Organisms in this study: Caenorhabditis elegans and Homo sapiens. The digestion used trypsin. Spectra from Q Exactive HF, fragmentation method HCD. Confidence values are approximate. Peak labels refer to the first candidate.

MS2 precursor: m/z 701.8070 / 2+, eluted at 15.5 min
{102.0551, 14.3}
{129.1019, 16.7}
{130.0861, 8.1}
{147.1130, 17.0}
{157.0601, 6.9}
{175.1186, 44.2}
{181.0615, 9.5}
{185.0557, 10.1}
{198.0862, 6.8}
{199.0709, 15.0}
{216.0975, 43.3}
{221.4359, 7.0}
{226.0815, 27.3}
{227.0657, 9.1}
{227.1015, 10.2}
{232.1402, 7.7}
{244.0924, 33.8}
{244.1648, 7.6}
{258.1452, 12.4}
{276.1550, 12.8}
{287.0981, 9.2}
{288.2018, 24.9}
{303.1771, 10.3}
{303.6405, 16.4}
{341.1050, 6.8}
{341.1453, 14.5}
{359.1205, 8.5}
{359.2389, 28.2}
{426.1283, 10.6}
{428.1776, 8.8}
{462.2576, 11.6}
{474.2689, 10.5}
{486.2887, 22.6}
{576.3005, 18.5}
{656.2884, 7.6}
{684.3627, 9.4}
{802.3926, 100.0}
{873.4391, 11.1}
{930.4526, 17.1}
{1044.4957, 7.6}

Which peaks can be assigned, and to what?
| m/z | ion |
|---|---|
| 147.1130 | y1+ +K |
| 276.1550 | y2+ +E |
| 462.2576 | y4+ +SV |
| 576.3005 | y5+ +N |
| 802.3926 | y7+ +PE |
| 873.4391 | y8+ +A |
| 930.4526 | y9+ +G |
| 1044.4957 | y10+ +N |
| 244.0924 | b2+ +NE |
| 359.1205 | b3+ +D |
| 129.1019 | y1-H2O+ |
| 130.0861 | y1-NH3+ |
| 258.1452 | y2-H2O+ |
| 226.0815 | b2-H2O+ |
| 227.0657 | b2-NH3+ |
| 341.1050 | b3-H2O+ |
| 216.0975 | a2+ |
| 227.1015 | internal PE |
| 287.0981 | internal DNG |
| 341.1453 | internal PEN |
| 428.1776 | internal PENS |
| 656.2884 | internal PENSVE |
| 102.0551 | Imm-E |

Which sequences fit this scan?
{"NEDNGAPENSVEK": "99%"}

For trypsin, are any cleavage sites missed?
Missed sites: 0.

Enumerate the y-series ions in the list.
y1, y2, y4, y5, y7, y8, y9 and y10.

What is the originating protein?
La-related protein 4 (LARP4, Q71RC2, Homo sapiens), residues 651 to 663.